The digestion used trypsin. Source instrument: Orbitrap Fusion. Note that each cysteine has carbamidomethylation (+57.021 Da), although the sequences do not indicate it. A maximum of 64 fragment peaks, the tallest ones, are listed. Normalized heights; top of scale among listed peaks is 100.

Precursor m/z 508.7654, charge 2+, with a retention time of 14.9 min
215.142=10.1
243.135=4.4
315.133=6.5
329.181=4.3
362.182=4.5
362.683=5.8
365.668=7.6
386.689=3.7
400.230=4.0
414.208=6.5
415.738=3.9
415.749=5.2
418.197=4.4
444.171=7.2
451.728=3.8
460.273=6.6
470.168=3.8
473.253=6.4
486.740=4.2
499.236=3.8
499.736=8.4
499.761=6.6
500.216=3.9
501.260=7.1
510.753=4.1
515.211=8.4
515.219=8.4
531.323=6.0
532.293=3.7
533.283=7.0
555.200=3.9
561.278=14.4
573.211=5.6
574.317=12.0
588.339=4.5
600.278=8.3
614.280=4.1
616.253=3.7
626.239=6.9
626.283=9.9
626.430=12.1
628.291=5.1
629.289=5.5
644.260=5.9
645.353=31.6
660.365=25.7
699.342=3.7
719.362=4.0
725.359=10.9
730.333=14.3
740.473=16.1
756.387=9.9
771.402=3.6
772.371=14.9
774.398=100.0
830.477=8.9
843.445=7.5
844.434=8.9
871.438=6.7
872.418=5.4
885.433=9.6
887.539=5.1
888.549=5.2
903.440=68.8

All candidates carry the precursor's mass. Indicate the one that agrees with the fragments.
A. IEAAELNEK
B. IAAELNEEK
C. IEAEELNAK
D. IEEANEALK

IEEANEALK, choice D. Ion matches (b and y): 3 for A, 1 for B, 4 for C and 6 for D.

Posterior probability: 99%
Assignments: 215.142 -> a2, 243.135 -> b2, 444.171 -> int EEAN, 460.273 -> y4, 499.761 -> precursor-18^2+, 574.317 -> y5, 645.353 -> y6, 756.387 -> y7-18, 774.398 -> y7, 885.433 -> y8-18, 903.440 -> y8